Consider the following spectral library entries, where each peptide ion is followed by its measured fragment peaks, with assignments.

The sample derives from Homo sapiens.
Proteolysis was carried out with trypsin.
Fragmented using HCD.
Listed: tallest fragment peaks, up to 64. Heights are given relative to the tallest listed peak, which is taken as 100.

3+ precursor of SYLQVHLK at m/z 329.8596
101.072 1 <Q immonium>, 110.072 7 <H immonium>, 119.050 1, 129.103 4 <y1-H2O>, 130.086 5 <y1-NH3>, 131.118 13,
136.076 42 <Y immonium>, 147.113 6 <y1>, 160.076 4, 178.086 11, 205.097 2, 208.097 2,
210.337 4, 210.350 5, 223.108 100 <a2>, 223.156 1 <int. HL-CO>, 225.124 4, 237.135 8 <int. VH>,
242.150 10 <int. LQ>, 249.160 11 <int. YL-CO>, 251.103 5 <b2>, 251.151 7 <int. HL>, 257.248 1, 260.197 10 <y2>,
277.155 1 <int. YL>, 303.689 5, 304.180 8 <y5-NH3^2+>, 312.695 3 <y5^2+>, 347.184 2, 348.167 4,
350.219 8 <int. VHL>, 351.718 8, 365.194 5 <int. QVH>, 369.237 14 <y6^2+>, 397.256 12 <y3>, 461.251 3,
478.279 5 <int. LQVH>, 496.325 30 <y4>, 591.359 3, 606.372 8, 607.356 17 <y5-NH3>, 624.383 26 <y5>,
737.466 6 <y6>
Match confidence: 0.99

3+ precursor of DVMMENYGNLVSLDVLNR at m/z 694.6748
104.053 7 <M immonium>, 136.076 2 <Y immonium>, 172.072 2 <int. GN>, 173.129 7 <int. SL-CO>, 175.119 5 <y1>, 187.108 31 <a2>,
201.124 14 <int. SL>, 215.103 24 <b2>, 229.118 11, 263.089 2 <int. MM>, 272.136 2 <y2-NH3>, 289.162 7 <y2>,
301.121 3, 304.303 3, 316.150 4 <int. SLD>, 328.187 3, 346.143 12 <b3>, 375.134 2 <int. MEN>,
402.246 13 <y3>, 449.180 2 <int. NYGN>, 477.187 4 <b4>, 485.284 6, 501.315 18 <y4>, 536.285 3,
562.262 2, 599.326 6, 606.226 4 <b5>, 616.342 37 <y5>, 669.239 2, 673.295 3,
674.284 2, 691.310 3, 720.270 2 <b6>, 720.885 2, 727.388 3, 729.426 15 <y6>,
751.353 3, 777.425 5, 799.435 3 <y7-NH3>, 812.942 7, 814.415 10, 816.458 100 <y7>,
822.346 3, 840.302 4, 868.956 2, 877.465 14, 883.336 7 <b7>, 897.512 2 <y8-H2O>,
915.526 26 <y8>, 926.997 7, 927.501 14, 936.360 3, 953.385 5, 1028.610 5 <y9>,
1037.368 4 <b9-NH3>, 1041.520 5, 1054.400 6 <b9>, 1142.654 2 <y10>, 1150.462 4 <b10-NH3>, 1154.607 5,
1167.481 12 <b10>, 1199.682 3 <y11>, 1200.671 3, 1267.686 2
Match confidence: 0.99

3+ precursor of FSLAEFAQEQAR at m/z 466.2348
101.071 16 <Q immonium>, 102.056 14 <E immonium>, 107.827 4, 110.072 45, 114.841 4, 118.999 5,
120.081 100 <F immonium>, 127.885 4, 144.972 3, 152.359 4, 173.129 7 <int. SL-CO>, 175.119 15 <y1>,
178.054 5, 185.129 7 <int. LA>, 197.993 4, 200.103 5 <int. AQ>, 201.088 7 <int. AE>, 201.123 6 <int. SL>,
207.113 7 <a2>, 210.080 79, 219.113 5 <int. FA>, 223.835 4, 235.225 6, 243.103 4,
246.157 18 <y2>, 256.380 4, 272.161 4 <int. SLA>, 275.125 6, 300.668 3, 304.277 19,
306.714 3, 307.156 9 <y5-H2O^2+>, 320.164 6, 330.180 6 <b3-H2O>, 340.164 5, 348.155 8 <int. AEF>,
357.189 4 <y3-NH3>, 363.025 8, 374.216 32 <y3>, 402.247 8, 419.227 5 <b4>, 482.724 5,
503.258 85 <y4>, 530.262 9 <b5-H2O>, 548.272 17 <b5>, 550.847 4, 596.277 5, 601.863 5,
613.304 5 <y5-H2O>, 614.290 31 <y5-NH3>, 631.317 79 <y5>, 669.733 4, 677.332 6 <b6-H2O>, 685.325 19 <y6-NH3>,
702.354 15 <y6>, 720.395 5, 757.431 4, 828.496 5
Match confidence: 0.99

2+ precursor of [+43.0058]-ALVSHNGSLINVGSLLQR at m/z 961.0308
110.071 30 <H immonium>, 120.081 43, 129.102 18, 130.086 9, 136.076 20, 147.113 18,
172.071 9 <int. NG>, 175.119 46 <y1>, 200.138 11 <a2>, 225.098 12 <int. SH>, 228.134 85 <b2>, 243.134 8,
288.202 11, 291.145 15, 303.177 14 <y2>, 319.139 57, 327.202 33 <b3>, 333.192 12,
358.161 10, 414.232 13 <b4>, 416.261 14 <y3>, 432.223 46, 503.261 35, 533.282 16 <b5-H2O>,
551.295 17 <b5>, 574.299 10, 622.332 10, 662.328 10, 665.335 27 <b6>, 673.399 46 <y6>,
754.420 49 <y14^2+>, 772.470 14 <y7>, 777.357 17, 789.428 11 <y15-NH3^2+>, 797.936 54 <y15^2+>, 805.440 9,
809.386 11 <b8>, 847.471 27 <y16^2+>, 886.509 46 <y8>, 890.445 10, 904.012 27 <y17^2+>, 918.519 33,
922.476 14 <b9>, 931.021 20, 939.530 100, 943.523 12, 944.013 8, 944.501 40,
952.036 18 <precursor-H2O^2+>, 952.523 82 <precursor-NH3^2+>, 999.595 25 <y9>, 1035.555 17 <b10>, 1112.675 15 <y10>, 1147.539 9,
1199.712 11 <y11>, 1248.666 11 <b12>, 1256.735 39 <y12>, 1262.567 14, 1349.599 27, 1370.774 48 <y13>,
1420.634 24, 1491.671 21, 1507.833 16 <y14>, 1594.864 30 <y15>
Match confidence: 0.99